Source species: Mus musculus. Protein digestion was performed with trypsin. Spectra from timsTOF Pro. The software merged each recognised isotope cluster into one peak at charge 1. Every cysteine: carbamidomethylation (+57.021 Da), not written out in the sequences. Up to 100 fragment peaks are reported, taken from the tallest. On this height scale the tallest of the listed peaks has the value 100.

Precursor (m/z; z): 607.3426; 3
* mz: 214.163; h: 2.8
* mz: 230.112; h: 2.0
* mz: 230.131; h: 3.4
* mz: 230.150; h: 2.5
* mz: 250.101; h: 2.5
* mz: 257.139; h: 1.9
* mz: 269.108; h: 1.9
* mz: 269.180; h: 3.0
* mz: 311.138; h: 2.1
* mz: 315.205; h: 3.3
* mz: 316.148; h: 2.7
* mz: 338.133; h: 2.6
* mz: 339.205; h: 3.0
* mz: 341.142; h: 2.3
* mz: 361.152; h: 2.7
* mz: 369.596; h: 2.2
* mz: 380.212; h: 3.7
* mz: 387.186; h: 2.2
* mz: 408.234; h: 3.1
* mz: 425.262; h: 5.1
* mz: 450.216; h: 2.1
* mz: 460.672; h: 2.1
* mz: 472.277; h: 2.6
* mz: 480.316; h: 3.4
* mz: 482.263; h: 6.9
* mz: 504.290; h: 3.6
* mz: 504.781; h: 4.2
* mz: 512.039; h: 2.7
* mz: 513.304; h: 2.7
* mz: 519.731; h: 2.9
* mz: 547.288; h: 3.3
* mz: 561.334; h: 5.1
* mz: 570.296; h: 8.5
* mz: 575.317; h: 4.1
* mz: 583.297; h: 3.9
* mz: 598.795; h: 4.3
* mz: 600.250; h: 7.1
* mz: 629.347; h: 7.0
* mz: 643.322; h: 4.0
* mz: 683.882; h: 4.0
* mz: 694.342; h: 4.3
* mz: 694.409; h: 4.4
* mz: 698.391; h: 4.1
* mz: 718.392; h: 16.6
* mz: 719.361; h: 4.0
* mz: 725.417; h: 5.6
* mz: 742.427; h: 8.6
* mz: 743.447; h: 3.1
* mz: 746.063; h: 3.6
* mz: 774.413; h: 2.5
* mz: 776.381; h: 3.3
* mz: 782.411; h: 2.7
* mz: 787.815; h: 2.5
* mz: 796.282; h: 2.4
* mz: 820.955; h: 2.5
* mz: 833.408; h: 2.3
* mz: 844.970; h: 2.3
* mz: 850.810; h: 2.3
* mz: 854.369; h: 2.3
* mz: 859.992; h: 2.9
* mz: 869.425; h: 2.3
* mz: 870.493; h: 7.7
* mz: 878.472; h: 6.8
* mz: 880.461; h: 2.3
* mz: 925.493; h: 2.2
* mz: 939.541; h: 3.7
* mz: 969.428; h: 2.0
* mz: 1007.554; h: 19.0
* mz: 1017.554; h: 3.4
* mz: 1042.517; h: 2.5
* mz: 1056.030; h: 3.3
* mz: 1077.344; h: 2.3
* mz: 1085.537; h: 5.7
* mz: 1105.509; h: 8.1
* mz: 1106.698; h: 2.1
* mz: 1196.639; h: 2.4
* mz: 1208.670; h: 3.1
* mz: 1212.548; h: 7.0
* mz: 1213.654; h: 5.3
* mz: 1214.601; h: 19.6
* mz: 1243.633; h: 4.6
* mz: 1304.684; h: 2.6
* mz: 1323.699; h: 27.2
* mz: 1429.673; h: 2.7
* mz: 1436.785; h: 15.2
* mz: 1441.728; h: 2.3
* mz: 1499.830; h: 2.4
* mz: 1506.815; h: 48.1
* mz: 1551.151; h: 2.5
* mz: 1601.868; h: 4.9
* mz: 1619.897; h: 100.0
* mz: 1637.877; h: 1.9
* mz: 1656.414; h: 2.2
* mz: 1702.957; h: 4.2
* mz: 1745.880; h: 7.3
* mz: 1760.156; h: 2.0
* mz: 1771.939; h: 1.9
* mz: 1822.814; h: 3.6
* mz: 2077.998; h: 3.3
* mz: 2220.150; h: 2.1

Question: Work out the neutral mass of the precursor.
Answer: 1819.006 Da, i.e. (m/z − 1.00728) × 3.

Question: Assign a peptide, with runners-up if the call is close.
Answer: TVLAIDSIHQLGFIHR
Confidence: 99%
Other contenders: n/a

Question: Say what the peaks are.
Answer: int(IDS) at 316.15 | int(AIDS) at 387.19 | y3-NH3+ at 408.23 | y3+ at 425.26 | b5-H2O+ at 480.32 | y5+ at 629.35 | b13++ at 698.39 | y12++ at 718.39 | y6-NH3+ at 725.42 | y6+ at 742.43 | y15++ at 859.99 | y7+ at 870.49 | y8+ at 1007.55 | y11-H2O+ at 1304.68 | y13+ at 1506.82 | y14+ at 1619.90